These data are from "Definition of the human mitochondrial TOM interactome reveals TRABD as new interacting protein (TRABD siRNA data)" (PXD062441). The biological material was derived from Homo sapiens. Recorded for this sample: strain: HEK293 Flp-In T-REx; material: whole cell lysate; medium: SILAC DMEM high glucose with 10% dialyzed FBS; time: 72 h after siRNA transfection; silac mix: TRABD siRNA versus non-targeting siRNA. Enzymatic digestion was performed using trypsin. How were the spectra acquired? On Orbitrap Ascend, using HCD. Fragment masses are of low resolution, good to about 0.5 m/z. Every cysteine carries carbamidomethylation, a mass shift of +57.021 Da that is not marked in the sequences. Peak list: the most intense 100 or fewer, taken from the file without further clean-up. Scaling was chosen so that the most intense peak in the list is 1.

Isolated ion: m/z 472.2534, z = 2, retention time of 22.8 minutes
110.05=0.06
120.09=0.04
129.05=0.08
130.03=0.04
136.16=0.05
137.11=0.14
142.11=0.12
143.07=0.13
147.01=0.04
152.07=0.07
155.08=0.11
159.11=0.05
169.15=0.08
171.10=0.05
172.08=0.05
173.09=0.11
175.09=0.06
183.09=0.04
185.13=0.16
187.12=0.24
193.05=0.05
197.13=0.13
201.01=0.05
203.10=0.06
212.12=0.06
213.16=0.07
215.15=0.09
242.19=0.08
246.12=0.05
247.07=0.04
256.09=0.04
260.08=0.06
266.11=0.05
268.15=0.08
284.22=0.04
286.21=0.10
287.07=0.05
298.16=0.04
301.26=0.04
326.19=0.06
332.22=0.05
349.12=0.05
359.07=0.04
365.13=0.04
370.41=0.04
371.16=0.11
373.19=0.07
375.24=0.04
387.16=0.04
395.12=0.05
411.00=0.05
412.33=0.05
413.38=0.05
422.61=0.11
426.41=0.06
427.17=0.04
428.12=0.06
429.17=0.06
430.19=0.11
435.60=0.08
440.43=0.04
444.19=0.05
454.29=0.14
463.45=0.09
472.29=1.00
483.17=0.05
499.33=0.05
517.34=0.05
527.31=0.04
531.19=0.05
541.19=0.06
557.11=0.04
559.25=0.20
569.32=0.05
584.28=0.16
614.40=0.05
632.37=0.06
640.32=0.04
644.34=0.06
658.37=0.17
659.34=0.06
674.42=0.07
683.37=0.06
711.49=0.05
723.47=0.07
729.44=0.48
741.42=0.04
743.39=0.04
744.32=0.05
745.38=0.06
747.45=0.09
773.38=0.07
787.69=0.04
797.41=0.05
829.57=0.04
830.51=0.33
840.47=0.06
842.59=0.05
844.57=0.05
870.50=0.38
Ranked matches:
  LTAVEGSMK(+8.01)	confident, 99%
Modified residues: a heavy SILAC label on K9
Share of listed intensity explained: 26%
Backbone bonds with an ion: 7 of 8
From protein: Enhancer of mRNA-decapping protein 4 (EDC4, Q6P2E9)
Position in protein: 1074-1082
Species: Homo sapiens
Observed mass: 942.492 Da
Fragment assignments:
y1-18 137.11
y1 155.08
a2 187.12
b2-18 197.13
b2 215.15
y2 or b3 286.21
y3 373.19
y4 430.19
parent-18^2 463.45
y5 559.25
y6 658.37
y6+i 659.34
y7 729.44
y8 830.51